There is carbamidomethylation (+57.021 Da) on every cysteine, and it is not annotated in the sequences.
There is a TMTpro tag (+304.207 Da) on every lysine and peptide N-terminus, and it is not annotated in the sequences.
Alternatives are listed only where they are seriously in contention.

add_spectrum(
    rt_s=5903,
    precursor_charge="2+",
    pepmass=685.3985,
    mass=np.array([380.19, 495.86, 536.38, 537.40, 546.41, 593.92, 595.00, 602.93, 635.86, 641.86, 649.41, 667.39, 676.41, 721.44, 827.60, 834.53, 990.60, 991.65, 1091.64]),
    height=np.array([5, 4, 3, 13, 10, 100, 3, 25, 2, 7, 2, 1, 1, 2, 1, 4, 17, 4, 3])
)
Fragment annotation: y3 +TLF at 380.19; y5 +GV at 536.38; y6 +I at 649.41; b4 at 721.44; b5 +I at 834.53; b7 +GV at 990.60; b8 +T at 1091.64; b7 isotope at 991.65
Candidates, best first:
* ESSIIGVTLF: 0.90
Modifications: only the fixed ones
Cleavages seen: 4 of 9
Protein: Quinone oxidoreductase (CRYZ, Q08257)
Position in protein: 263-272
Taxon: Homo sapiens
Neutral mass: 1368.782 Da
Specificity: one end was not made by the enzyme
Order taken from the database: E1-I4, G6-V7, L9-F10

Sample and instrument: The biological material was derived from Homo sapiens. Recorded for this sample: material: retina (macular punch inferior to fovea); mixed in multiplex: post-mortem interval 12 h and 18 h, 7 donors; fraction: high pH fraction 27% acetonitrile. The digest was prepared with trypsin. Instrument = Orbitrap Eclipse; fragmentation = CID. Fragment tolerance: 0.5 m/z.